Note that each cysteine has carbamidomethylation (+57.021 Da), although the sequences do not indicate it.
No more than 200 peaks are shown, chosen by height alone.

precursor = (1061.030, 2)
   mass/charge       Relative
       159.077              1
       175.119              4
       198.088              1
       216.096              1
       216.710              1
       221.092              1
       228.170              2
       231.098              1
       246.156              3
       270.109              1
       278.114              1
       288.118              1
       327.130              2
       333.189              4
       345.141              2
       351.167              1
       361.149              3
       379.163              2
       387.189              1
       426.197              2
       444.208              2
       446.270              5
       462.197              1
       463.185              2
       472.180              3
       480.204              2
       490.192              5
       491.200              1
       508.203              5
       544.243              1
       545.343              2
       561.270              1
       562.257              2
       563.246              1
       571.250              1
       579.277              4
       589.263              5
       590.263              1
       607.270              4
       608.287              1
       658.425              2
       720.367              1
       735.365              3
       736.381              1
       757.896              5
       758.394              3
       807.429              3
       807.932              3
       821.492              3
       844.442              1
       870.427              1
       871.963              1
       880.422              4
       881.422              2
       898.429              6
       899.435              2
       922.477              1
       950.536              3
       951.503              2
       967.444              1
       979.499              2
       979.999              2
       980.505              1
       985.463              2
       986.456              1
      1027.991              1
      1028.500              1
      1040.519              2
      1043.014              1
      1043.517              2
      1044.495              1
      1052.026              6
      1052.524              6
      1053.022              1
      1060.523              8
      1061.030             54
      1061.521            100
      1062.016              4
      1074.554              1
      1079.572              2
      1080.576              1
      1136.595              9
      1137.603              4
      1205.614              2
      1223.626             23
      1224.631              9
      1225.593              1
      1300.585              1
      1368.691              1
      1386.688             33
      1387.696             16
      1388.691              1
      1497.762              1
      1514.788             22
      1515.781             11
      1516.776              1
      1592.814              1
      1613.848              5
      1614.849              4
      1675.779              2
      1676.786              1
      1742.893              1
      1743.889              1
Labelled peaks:
y1 +R 175.119
y2 +A 246.156
y3 +S 333.189
y4 +L 446.270
y5 +V 545.343
y6 +L 658.425
y7 +Y 821.492
y8 +E 950.536
y9 +E 1079.572
y10 +G 1136.595
y11 +S 1223.626
y12 +Y 1386.688
y13 +K 1514.788
y13²⁺ 757.896
y14 +V 1613.848
y14²⁺ 807.429
y15 +E 1742.893
y15²⁺ 871.963
y16²⁺ +T 922.477
y18²⁺ +GG 979.499
b2 +YG 221.092
b3 +G 278.114
b4 +T 379.163
b5 +E 508.203
b6 +V 607.270
b7 +K 735.365
b8 +Y 898.429
b9 +S 985.463
b12 +GEE 1300.585
b15 +YLV 1675.779
y11-H2O 1205.614
y12-H2O 1368.691
y13-NH3 1497.762
b4-H2O 361.149
b5-H2O 490.192
b6-H2O 589.263
b8-H2O 880.422
b9-H2O 967.444
a4 351.167
a6 579.277
prec-H2O²⁺ 1052.026
prec²⁺ 1061.030
internal-GT 159.077
internal-GGT-H2O 198.088
internal-GGT 216.096
internal-VK 228.170
internal-TE 231.098
internal-GTE-H2O 270.109
internal-GTE 288.118
internal-GGTE 345.141
internal-GTEV 387.189
b5-H2O M+1 491.200
b6-H2O M+1 590.263
y13²⁺ M+1 758.394
y14²⁺ M+1 807.932
b8-H2O M+1 881.422
b8 M+1 899.435
y18²⁺ M+1 979.999
y18²⁺ M+2 980.505
prec-H2O²⁺ M+1 1052.524
prec-H2O²⁺ M+2 1053.022
y9 M+1 1080.576
y10 M+1 1137.603
y11 M+1 1224.631
y12 M+1 1387.696
y12 M+2 1388.691
y13 M+1 1515.781
y13 M+2 1516.776
y14 M+1 1614.849
b15 M+1 1676.786
y15 M+1 1743.889
Matches:
1. YGGTEVKYSGEEYLVLSAR | 99%
Mods: none; Molecular formula: C95H145N23O32; Share of listed intensity explained: 68%; Cleavages seen: 18 of 18; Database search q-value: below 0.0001; From protein: Co-chaperonin GroES (groS, Q0RRM0); Residues the ladder does not order: none

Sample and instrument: The sample was taken from Frankia alni ACN14a. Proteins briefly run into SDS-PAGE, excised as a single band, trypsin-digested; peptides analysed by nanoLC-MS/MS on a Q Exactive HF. Conditions of this sample: strain: ACN14a. The digestion used trypsin.